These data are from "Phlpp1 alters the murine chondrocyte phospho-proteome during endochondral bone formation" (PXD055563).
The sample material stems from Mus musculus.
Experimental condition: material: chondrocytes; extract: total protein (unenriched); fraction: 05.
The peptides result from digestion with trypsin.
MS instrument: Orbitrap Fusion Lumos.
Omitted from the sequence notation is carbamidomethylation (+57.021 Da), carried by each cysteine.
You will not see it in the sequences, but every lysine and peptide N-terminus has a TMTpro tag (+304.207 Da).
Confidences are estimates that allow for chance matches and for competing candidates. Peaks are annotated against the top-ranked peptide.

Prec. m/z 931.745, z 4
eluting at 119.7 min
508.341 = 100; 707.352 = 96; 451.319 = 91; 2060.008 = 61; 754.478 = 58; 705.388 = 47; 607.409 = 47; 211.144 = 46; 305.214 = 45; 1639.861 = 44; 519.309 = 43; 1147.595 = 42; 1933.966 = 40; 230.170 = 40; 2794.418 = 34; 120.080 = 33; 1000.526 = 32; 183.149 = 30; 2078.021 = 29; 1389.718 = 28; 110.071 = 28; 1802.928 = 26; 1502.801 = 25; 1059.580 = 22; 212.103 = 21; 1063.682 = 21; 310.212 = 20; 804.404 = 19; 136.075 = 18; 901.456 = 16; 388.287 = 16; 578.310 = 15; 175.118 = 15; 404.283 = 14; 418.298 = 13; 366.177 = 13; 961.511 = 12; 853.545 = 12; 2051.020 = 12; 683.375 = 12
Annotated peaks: 110.07 -> immonium H | 120.08 -> immonium F | 136.08 -> immonium Y | 183.15 -> int(PL-CO) | 211.14 -> int(PL) | 212.10 -> int(PN) | 305.21 -> cleaved tag | 310.21 -> int(PLV) | 451.32 -> y1 | 508.34 -> y2 | 578.31 -> b3 | 607.41 -> y3 | 683.38 -> int(PPVFLE) | 707.35 -> b4 | 754.48 -> y4 | 804.40 -> b5 | 853.55 -> y5 | 901.46 -> b6 | 1000.53 -> b7 | 1063.68 -> y7 | 1147.60 -> b8 | 1389.72 -> b10 | 1502.80 -> b11 | 1639.86 -> b12 | 1802.93 -> b13 | 1933.97 -> b14 | 2060.01 -> b16-H2O | 2078.02 -> b16
Rank 1: GSEEPPVFLEIHYMGSPNATEAPLVFVGK, probability 0.99
Mods: only the fixed ones
Monoisotopic mass: 3722.9515 Da
Share of listed intensity explained: 79%
Bond coverage: 18 of 28
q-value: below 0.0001
Protein's organism: Mus musculus
Observed mass: 3722.951 Da